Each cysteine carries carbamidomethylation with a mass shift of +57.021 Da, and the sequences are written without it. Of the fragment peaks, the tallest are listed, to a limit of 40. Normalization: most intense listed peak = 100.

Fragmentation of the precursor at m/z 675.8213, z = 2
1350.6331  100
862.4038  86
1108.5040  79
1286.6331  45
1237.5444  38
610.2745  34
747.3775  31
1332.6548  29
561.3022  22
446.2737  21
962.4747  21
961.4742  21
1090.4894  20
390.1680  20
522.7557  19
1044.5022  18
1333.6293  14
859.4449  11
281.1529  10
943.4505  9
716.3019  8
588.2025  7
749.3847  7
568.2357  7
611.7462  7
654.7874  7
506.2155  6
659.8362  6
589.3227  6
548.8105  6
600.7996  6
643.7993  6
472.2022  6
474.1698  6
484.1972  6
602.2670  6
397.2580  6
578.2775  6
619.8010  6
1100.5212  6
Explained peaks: 281.1529 (y5++); 390.1680 (b3); 446.2737 (y4); 561.3022 (y5); 610.2745 (y10-H2O++); 747.3775 (y6); 862.4038 (y7); 943.4505 (y8-H2O); 961.4742 (y8); 962.4747 (y8 M+1); 1090.4894 (y9-H2O); 1108.5040 (y9); 1237.5444 (y10); 1350.6331 (precursor)
Peptide call: IEM[+15.9949]VDWDGNKK - 0.99
Mods: oxidation on M3
Elemental formula: C58H91N15O20S
Mass error: -0.4 ppm
Cleavages seen: 7 of 10
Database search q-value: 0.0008
Measured neutral mass: 1349.628 Da

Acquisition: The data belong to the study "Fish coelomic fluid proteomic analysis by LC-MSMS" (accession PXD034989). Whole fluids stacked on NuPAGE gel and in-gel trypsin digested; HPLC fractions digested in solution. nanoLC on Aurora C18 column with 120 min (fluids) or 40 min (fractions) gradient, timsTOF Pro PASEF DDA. For digestion, trypsin was used. Measurements were performed with timsTOF Pro as the instrument.